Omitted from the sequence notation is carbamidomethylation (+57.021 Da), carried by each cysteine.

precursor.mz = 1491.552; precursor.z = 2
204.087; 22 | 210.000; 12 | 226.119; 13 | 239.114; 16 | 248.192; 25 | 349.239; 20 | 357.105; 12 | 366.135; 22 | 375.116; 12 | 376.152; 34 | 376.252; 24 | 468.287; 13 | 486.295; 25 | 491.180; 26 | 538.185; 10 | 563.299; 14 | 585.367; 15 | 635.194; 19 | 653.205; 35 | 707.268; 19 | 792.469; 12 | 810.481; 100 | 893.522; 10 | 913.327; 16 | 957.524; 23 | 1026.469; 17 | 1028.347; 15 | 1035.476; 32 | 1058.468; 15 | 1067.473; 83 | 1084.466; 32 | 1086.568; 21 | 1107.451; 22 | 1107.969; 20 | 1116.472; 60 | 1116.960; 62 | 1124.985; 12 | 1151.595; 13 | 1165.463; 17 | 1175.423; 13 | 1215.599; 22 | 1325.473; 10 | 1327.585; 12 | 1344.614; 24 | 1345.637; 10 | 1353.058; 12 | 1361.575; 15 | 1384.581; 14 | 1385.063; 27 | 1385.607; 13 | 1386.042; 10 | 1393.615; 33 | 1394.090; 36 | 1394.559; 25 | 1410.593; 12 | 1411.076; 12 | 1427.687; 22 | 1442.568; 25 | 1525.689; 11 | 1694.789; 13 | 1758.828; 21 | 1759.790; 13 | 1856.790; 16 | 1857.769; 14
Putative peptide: DGDSYDPYDFS(+79.97)DT(+79.97)EEEM(+15.99)PQVHTPK(+4.03)
Match confidence: 99%
Runners-up: none in contention
PTMs: phosphorylation on S11, phosphorylation on T13, oxidation on M17 and a SILAC label on K24
Chemical formula: C120H166[2H]4N28O55P2S
Cleavages seen: 14 of 23
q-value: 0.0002
Protein: DNA replication licensing factor MCM3 (MCM3, P25205)
Taxon: Homo sapiens
Precursor neutral mass: 2981.089 Da
Residues the ladder does not order: D1-S4, P7-Y8, S11-E14, P18-Q19, P23-K24
Marked peaks:
204.087; 22 = n/a | 210.000; 12 = n/a | 226.119; 13 = int(PQ) | 239.114; 16 = int(HT) | 248.192; 25 = y2 | 349.239; 20 = y3 | 357.105; 12 = b4-H2O | 366.135; 22 = n/a | 375.116; 12 = b4 | 376.152; 34 = int(YDP) | 376.252; 24 = n/a | 468.287; 13 = y4-H2O | 486.295; 25 = y4 | 491.180; 26 = int(DPYD) | 538.185; 10 = b5 | 563.299; 14 = int(PQVHT) | 585.367; 15 = y5 | 635.194; 19 = b6-H2O | 653.205; 35 = b6 | 707.268; 19 = n/a | 792.469; 12 = y7-H2O | 810.481; 100 = y7 | 893.522; 10 = y8-CH4SO | 913.327; 16 = b8 | 957.524; 23 = y8 | 1026.469; 17 = n/a | 1028.347; 15 = b9 | 1035.476; 32 = n/a | 1058.468; 15 = n/a | 1067.473; 83 = n/a | 1084.466; 32 = n/a | 1086.568; 21 = y9 | 1107.451; 22 = n/a | 1107.969; 20 = n/a | 1116.472; 60 = y18-H3PO4++ | 1116.960; 62 = n/a | 1124.985; 12 = n/a | 1151.595; 13 = n/a | 1165.463; 17 = y18++ | 1175.423; 13 = b10 | 1215.599; 22 = y10 | 1325.473; 10 = n/a | 1327.585; 12 = n/a | 1344.614; 24 = n/a | 1345.637; 10 = n/a | 1353.058; 12 = n/a | 1361.575; 15 = n/a | 1384.581; 14 = n/a | 1385.063; 27 = y23-H3PO4++ | 1385.607; 13 = n/a | 1386.042; 10 = n/a | 1393.615; 33 = n/a | 1394.090; 36 = n/a | 1394.559; 25 = n/a | 1410.593; 12 = n/a | 1411.076; 12 = n/a | 1427.687; 22 = y12-H3PO4 | 1442.568; 25 = p-H3PO4++ | 1525.689; 11 = n/a | 1694.789; 13 = n/a | 1758.828; 21 = n/a | 1759.790; 13 = n/a | 1856.790; 16 = y15-H3PO4 | 1857.769; 14 = n/a

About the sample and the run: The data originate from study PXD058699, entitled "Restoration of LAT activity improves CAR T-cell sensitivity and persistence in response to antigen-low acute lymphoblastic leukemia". Species: Homo sapiens. SDS/TCEP lysis, SP3 digestion with Lys-C/trypsin, TiO2 then Fe-NTA phosphopeptide enrichment, high-pH C18 fractionation into 12 concatenated fractions; SILAC (light/medium/heavy) analysed on Q Exactive HF-X. Experimental condition: strain: Jurkat (CD22BBz CAR clone) co-incubated with NALM6; material: cells; time: 15 min co-incubation; extract: phosphopeptides (TiO2 and Fe-NTA enrichment); fraction: high pH fraction 11. The protease used was trypsin. Acquired on Q Exactive HF-X with HCD.